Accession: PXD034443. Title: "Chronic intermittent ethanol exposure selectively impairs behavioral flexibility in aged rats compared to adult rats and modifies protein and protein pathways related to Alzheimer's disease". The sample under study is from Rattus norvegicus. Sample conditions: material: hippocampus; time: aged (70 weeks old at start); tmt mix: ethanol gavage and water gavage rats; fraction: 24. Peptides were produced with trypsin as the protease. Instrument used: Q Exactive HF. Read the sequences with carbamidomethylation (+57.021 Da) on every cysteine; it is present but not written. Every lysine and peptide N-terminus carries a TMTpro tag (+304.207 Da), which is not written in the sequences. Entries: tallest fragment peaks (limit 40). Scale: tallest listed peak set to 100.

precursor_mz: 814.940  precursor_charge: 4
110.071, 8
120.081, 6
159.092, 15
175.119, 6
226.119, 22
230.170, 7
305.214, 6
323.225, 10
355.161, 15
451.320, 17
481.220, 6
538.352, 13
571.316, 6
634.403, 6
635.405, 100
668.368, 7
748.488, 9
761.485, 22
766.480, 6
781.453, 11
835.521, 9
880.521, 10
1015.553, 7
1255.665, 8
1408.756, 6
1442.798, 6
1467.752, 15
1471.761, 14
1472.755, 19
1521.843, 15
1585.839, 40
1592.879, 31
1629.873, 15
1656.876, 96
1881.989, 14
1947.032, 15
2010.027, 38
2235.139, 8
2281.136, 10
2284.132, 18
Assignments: imm(W) (159.092) | int PQ (226.119) | cleaved tag (305.214) | int PQE (355.161) | y1+ (451.320) | y2+ (538.352) | y3+ (635.405) | y4+ (748.488) | y5+ (835.521) | b7-CH4SO+ (1408.756) | b7+ (1472.755) | b8-CH4SO+ (1521.843) | b8+ (1585.839) | b9-CH4SO+ (1592.879) | b9+ (1656.876) | b11+ (1881.989) | b12-CH4SO+ (1947.032)
Top hit: DSM[Oxidation]QKEELAPQEPQWSLPSK [0.90]
Organism: Rattus norvegicus